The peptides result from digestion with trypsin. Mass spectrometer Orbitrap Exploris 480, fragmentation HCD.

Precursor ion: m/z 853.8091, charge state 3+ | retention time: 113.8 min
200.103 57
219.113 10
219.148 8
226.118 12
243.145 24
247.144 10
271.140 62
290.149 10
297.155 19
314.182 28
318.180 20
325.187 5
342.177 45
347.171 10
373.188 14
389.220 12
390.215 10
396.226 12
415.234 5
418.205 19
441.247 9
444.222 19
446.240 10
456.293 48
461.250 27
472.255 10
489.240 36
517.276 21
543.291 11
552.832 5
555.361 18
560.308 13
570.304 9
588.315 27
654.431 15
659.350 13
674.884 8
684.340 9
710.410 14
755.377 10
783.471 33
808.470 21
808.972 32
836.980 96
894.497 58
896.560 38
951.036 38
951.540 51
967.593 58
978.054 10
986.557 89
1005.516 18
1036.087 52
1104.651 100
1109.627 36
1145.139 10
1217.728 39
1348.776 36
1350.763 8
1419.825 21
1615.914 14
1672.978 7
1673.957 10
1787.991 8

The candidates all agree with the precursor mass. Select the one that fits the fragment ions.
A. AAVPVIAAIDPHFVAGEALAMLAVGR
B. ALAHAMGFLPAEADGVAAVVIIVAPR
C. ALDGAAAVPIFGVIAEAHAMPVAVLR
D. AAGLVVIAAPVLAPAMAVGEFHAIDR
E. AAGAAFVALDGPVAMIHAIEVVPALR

Answer: E, AAGAAFVALDGPVAMIHAIEVVPALR.

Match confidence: 99%
Peak identities: y10 1104.651; y16^2 836.980; y19^2 986.557; b4 271.140; y17^2 894.497; y9 967.593; b3 200.103; y20^2 1036.087; y18^2 isotope 951.540; y4 456.293; b5 342.177; y11 1217.728; y18^2 951.036; y8 896.560; y12 1348.776; y21^2 1109.627; b6 489.240; y7 783.471; y15^2 isotope 808.972; a5 314.182; b7 588.315; a6 461.250; a4 243.145; y15^2 808.470; y13 1419.825; AFV internal 318.180; y5 555.361; y6 654.431; y15 1615.914; y13^2 710.410; b8 659.350; AAFV internal 389.220; FV internal 247.144; y22^2 1145.139; AF internal 219.113; AAF internal 290.149; y19-17^2 978.054; GAAF internal 347.171; b7-18 570.304; FV-28 internal 219.148; y17 1787.991; y12^2 674.884; y16 1672.978; GPVA internal 325.187; VAMI internal 415.234; y10^2 552.832